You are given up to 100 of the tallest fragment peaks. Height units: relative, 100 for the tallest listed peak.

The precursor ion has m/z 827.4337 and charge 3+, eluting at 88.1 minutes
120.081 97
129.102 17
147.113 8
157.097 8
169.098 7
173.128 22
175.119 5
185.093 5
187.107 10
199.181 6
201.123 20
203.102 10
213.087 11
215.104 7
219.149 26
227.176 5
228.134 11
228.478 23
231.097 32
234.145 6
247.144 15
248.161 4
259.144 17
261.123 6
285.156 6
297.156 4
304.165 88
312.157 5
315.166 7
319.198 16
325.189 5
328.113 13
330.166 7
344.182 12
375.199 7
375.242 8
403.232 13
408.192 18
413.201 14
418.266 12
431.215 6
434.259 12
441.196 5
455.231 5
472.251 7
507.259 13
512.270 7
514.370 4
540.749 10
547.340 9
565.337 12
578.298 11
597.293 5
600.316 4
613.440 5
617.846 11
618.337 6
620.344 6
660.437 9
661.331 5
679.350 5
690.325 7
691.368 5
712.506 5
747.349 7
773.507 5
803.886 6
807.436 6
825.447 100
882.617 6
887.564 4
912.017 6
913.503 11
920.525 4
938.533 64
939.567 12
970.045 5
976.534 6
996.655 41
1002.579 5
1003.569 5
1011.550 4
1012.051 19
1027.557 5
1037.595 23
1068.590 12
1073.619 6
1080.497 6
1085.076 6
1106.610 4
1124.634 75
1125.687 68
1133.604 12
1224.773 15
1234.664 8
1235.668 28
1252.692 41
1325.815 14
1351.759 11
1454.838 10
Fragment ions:
ion	m/z
y1 +K	147.113
y2 +S	234.145
y4 +SL	434.259
y5 +I	547.340
y6 +L	660.437
y7 +L	773.507
y8 +N	887.564
y9 +D	1002.579
y10 +A	1073.619
y16^2+	913.503
y17^2+ +L	970.045
y18^2+ +D	1027.557
y19^2+ +D	1085.076
y20^2+ +P	1133.604
b2 +VD	215.104
b3 +P	312.157
y1-H2O	129.102
a2	187.107
Peptide matches: {"VDPDDLPRQEELADNLLISLSK": "strong, 90%"}
Mods: none
Molecular formula: C107H178N28O39
Monoisotopic mass: 2479.2806 Da
Error: -0.5 ppm
Bonds covered: 14 of 21
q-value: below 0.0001
Likely also present: TVETVEGGGLVVILLR, charge 2, m/z 827.99; its peaks: y1 175.119, b2 201.123, b3 330.166, b4 431.215, y4 514.370, y5 613.440, y6 712.506, y8 882.617, y10 996.655, y12 1224.773, y13 1325.815

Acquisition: The sample analysed here came from Homo sapiens. The peptides result from digestion with trypsin. Fragment spectra were generated by HCD and measured on Orbitrap Exploris 480.